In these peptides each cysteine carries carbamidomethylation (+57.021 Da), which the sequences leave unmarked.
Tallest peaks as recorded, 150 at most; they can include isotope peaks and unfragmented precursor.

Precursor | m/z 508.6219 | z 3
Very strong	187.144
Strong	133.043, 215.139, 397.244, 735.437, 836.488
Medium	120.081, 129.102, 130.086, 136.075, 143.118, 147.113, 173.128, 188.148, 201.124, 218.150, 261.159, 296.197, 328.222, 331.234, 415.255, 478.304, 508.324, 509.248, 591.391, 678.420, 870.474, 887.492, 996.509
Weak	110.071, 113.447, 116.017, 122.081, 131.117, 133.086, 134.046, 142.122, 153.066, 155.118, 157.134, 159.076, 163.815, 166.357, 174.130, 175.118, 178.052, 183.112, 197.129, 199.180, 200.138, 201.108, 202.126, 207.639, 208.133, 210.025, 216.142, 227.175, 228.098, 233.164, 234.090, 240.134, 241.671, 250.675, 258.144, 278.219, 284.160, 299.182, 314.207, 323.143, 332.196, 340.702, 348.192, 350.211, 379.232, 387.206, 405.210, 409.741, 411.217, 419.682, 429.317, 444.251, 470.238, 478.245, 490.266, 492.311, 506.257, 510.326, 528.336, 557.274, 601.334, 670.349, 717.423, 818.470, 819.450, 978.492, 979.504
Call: TLLSICTGSLFLAK (confident, 99%)
PTMs: only the fixed ones | Monoisotopic mass: 1522.8429 Da | Intensity explained: 74% | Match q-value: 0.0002 | Residues whose order the peaks leave open: T1-L2
Annotation: 120.081 -> imm. F | 129.102 -> y1-H2O | 130.086 -> y1-NH3 | 133.043 -> imm. C(cam) | 134.046 -> imm. C(cam) isotope | 147.113 -> y1 | 159.076 -> internal-TG | 187.144 -> a2 | 188.148 -> a2 isotope | 197.129 -> b2-H2O | 199.180 -> internal-LL-CO | 200.138 -> y2-H2O | 201.124 -> y2-NH3 | 202.126 -> y2-NH3 isotope | 215.139 -> b2 | 216.142 -> b2 isotope | 218.150 -> y2 | 227.175 -> internal-LL | 233.164 -> internal-LF-CO | 240.134 -> internal-GSL-H2O | 258.144 -> internal-GSL | 261.159 -> internal-LF | 296.197 -> y5++ | 314.207 -> y3-NH3 | 328.222 -> b3 | 331.234 -> y3 | 332.196 -> internal-FLA | 348.192 -> internal-SLF | 397.244 -> b4-H2O | 405.210 -> internal-GSLF | 409.741 -> y8-H2O++ | 415.255 -> b4 | 478.304 -> y4 | 510.326 -> b5-H2O | 528.336 -> b5 | 591.391 -> y5 | 678.420 -> y6 | 717.423 -> y7-H2O | 735.437 -> y7 | 818.470 -> y8-H2O | 836.488 -> y8 | 996.509 -> y9

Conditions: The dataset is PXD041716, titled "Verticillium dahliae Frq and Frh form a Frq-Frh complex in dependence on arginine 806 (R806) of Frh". Species of origin: Verticillium dahliae JR2. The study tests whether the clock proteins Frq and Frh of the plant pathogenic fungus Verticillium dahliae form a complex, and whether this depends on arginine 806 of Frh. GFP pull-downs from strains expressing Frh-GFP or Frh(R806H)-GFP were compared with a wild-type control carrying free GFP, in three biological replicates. The sample: strain: JR2; material: mycelium; medium: simulated xylem medium; time: 2 days; extract: GFP pull-down eluate. Protease: trypsin. Spectrometer: Q Exactive HF. Fragment m/z values are singly charged equivalents where a charge could be assigned, and as recorded otherwise.